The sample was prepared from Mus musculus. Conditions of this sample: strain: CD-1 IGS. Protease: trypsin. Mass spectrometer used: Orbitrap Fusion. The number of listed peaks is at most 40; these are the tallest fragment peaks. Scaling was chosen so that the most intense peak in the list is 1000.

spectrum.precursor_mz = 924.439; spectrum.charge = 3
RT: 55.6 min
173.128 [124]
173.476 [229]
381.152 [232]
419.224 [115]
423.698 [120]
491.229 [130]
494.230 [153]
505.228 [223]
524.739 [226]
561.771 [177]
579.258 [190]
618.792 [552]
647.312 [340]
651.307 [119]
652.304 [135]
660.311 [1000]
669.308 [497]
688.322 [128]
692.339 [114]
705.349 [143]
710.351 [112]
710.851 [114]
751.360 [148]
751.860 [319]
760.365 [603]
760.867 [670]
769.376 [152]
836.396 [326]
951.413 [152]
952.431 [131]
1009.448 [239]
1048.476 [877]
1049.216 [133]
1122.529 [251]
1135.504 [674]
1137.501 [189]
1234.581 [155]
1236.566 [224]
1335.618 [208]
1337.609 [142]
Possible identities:
1. [+27.9949]-TNHIGHTGYLNTVTVSPDGSLC[+57.0215]ASGGK - 85%
Modified residues: formylation on the N-terminus and carbamidomethylation on C22
Formula: C116H183N35O42S
Share of listed intensity explained: 78%
Cleavages seen: 17 of 26
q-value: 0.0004
Protein match: Small ribosomal subunit protein RACK1 (Rack1, P68040)
Residues: 186-212
Measured neutral mass: 2770.295 Da
Order not shown by the fragments: T1-H3, G5-H6, T7-G8, G19-S20, A23-K27
Annotation: 381.15 -> b3 | 419.22 -> y5 | 423.70 -> b8++ | 494.23 -> b4 | 505.23 -> b9++ | 524.74 -> y11++ | 561.77 -> b10++ | 579.26 -> y6 | 618.79 -> b11++ | 660.31 -> b12-H2O++ | 669.31 -> b12++ | 688.32 -> b6 | 692.34 -> y7 | 760.37 -> b14-H2O++ | 760.87 -> b14-NH3++ | 769.38 -> b14++ | 836.40 -> y9 | 951.41 -> y10 | 1009.45 -> b9 | 1048.48 -> y11 | 1122.53 -> b10 | 1135.50 -> y12 | 1234.58 -> y13 | 1236.57 -> b11 | 1335.62 -> y14 | 1337.61 -> b12